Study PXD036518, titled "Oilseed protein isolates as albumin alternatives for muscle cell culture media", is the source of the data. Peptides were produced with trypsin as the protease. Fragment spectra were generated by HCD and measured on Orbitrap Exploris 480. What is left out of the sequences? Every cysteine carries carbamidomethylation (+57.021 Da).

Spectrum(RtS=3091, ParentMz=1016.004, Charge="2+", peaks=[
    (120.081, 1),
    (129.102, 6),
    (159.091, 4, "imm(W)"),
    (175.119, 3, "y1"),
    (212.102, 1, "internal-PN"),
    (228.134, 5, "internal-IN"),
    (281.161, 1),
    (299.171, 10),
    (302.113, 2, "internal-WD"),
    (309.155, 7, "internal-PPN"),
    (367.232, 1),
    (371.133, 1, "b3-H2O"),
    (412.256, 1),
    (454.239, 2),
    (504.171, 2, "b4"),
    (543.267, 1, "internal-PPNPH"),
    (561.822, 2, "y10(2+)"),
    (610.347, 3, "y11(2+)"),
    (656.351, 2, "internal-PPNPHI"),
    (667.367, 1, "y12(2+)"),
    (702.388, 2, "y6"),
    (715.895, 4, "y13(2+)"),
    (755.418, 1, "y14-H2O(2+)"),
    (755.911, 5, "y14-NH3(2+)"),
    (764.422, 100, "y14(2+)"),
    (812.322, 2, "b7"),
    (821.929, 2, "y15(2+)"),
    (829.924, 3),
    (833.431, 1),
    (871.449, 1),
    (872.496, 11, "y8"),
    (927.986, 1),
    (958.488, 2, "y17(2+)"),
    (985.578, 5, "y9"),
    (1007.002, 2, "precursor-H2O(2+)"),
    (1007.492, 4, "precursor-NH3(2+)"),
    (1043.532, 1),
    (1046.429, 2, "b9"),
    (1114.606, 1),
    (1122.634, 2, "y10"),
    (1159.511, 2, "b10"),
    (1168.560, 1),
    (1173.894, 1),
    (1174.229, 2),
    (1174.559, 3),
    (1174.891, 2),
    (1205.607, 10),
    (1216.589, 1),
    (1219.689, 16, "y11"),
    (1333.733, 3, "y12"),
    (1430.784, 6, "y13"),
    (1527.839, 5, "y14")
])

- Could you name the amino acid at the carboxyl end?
  Residue: arginine (R).

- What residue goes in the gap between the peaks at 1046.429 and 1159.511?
  With a residue mass of 113.084, leucine or isoleucine (L/I) matches the gap of 113.082.

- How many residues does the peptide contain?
  18 residues long.

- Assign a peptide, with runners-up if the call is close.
    N[Deamidated]SWDPPNPHIGINVNSIR (confident)